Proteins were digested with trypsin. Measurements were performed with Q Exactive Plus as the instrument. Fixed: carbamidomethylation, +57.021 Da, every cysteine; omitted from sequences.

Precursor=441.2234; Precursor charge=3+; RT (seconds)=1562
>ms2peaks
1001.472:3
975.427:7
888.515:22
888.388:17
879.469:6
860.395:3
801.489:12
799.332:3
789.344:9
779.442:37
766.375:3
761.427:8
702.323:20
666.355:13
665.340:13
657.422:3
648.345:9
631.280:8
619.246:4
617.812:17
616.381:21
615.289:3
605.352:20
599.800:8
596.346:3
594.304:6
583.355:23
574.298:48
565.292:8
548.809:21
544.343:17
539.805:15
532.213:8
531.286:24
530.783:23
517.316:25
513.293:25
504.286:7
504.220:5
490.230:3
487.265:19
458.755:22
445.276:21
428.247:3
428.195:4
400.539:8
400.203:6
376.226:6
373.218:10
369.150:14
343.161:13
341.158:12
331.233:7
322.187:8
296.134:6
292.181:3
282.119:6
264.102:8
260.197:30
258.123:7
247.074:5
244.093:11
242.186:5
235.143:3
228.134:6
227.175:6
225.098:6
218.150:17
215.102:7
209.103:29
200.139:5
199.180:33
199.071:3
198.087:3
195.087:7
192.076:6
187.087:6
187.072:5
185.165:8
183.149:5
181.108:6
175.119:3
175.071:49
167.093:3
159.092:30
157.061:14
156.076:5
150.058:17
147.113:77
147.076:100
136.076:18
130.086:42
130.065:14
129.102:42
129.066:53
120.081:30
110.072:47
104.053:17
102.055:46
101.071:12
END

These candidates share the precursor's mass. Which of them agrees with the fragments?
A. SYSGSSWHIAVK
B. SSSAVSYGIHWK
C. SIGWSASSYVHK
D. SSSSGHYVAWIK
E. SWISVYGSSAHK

Best fit: D
The counts of b and y ions that match are 2 for A, 5 for B, 2 for C, 11 for D and 2 for E.

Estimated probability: 99%
Peak assignments: {"imm H": 110.072, "y1-H2O": 129.102, "y1-NH3": 130.086, "imm Y": 136.076, "a2": 147.076, "y1": 147.113, "b2-H2O": 157.061, "imm W": 159.092, "internal GH-CO": 167.093, "b2": 175.071, "internal GH": 195.087, "y2-H2O": 242.186, "b3-H2O": 244.093, "internal AW": 258.123, "y2": 260.197, "internal SGH": 282.119, "internal SSGH": 369.150, "y7(2+)": 458.755, "y8(2+)": 487.265, "y4": 517.316, "y9(2+)": 530.783, "y9(2+) M+1": 531.286, "y10-H2O(2+)": 565.292, "y10(2+)": 574.298, "y5": 616.381, "y11(2+)": 617.812, "y6": 779.442}
Likely co-fragmented peptide: LIAHSGSLVNLAK/3 at m/z 441.60, with y2 218.150, b2 227.175, y3 331.233, y4 445.276, y5 544.343, b7 666.355, y9 888.515